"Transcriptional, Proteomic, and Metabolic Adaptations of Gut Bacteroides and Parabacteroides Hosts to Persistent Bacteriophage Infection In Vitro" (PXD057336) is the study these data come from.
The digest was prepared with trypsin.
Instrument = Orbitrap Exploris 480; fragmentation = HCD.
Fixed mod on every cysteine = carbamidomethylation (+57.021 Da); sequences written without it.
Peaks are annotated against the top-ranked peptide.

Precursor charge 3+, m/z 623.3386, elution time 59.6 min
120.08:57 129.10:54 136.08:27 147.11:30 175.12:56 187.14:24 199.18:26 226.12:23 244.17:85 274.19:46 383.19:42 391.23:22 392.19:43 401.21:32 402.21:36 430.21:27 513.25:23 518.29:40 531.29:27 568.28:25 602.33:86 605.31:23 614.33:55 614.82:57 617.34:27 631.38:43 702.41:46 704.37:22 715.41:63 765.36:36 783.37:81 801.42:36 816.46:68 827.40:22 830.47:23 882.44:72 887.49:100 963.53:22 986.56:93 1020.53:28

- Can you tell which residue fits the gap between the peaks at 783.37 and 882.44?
  The separation is 99.07, consistent with valine (V) at residue mass 99.07.

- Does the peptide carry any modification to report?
  None.

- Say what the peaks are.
  175.12 = y1 +R, 518.29 = y4 +TLE, 631.38 = y5 +I, 702.41 = y6 +A, 830.47 = y7 +Q, 887.49 = y8 +G, 986.56 = y9 +V, 568.28 = b5, 783.37 = b7 +NT, 392.19 = b7++, 882.44 = b8 +V, 765.36 = b7-H2O, 383.19 = b7-H2O++, 617.34 = p-H2O+++

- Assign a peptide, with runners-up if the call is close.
  RANPENTVVGQAITLER [99%]

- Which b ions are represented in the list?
  b5, b7 and b8.

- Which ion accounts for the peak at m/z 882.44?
  m/z 882.44 corresponds to b8, i.e. the first 8 residues (RANPENTV), charge 1+.

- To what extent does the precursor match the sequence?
  Error +1.5 ppm vs. calculated m/z 623.3377.